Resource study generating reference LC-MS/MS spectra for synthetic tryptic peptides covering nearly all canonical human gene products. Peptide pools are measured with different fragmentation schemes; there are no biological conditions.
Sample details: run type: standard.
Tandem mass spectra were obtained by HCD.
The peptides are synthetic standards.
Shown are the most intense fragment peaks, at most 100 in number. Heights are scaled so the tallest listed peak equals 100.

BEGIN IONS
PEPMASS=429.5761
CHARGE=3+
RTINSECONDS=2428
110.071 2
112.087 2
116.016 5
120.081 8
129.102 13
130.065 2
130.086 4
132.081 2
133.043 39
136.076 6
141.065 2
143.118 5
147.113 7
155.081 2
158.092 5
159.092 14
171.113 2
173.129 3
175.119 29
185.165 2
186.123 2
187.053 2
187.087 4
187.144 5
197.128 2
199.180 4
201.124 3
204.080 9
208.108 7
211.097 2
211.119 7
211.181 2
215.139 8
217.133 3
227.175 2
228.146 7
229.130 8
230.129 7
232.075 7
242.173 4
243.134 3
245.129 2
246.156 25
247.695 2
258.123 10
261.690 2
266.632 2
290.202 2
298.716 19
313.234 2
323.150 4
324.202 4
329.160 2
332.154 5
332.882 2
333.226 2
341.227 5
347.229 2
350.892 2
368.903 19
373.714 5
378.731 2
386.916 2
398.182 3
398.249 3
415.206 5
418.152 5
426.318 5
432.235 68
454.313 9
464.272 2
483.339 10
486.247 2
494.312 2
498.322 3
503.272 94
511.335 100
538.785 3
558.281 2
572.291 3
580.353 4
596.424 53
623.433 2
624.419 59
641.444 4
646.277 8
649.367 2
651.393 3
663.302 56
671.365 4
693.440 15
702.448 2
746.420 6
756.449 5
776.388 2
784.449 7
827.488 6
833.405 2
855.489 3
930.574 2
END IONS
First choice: ARLLGLC[Carbamidomethyl]AWAR (prob. 0.99)
Error: -1.0 ppm; Intensity explained: 76%; Bonds covered: 9 of 10; Precursor neutral mass: 1285.706 Da
Peak identities: immonium R-NH3 (112.087); immonium C(cam) (133.043); int. LG-CO (143.118); y1-NH3 (158.092); immonium W (159.092); int. LG (171.113); y1 (175.119); int. LL-CO (199.180); int. C[Carbamidomethyl]A-CO (204.080); y3-NH3(2+) (208.108); b2-NH3 (211.119); int. LL (227.175); b2 (228.146); y2-NH3 (229.130); int. AW-CO (230.129); int. C[Carbamidomethyl]A (232.075); y2 (246.156); int. AW (258.123); a3 (313.234); b3-NH3 (324.202); int. AWA (329.160); y5(2+) (332.154); b3 (341.227); y3-NH3 (415.206); int. C[Carbamidomethyl]AW (418.152); a4 (426.318); y3 (432.235); b4 (454.313); a5 (483.339); y4-NH3 (486.247); b5-NH3 (494.312); y4 (503.272); b5 (511.335); a6 (596.424); b6 (624.419); y5-NH3 (646.277); y5 (663.302); a7 (756.449); y6 (776.388); b7 (784.449); a8 (827.488); y7 (833.405); b8 (855.489)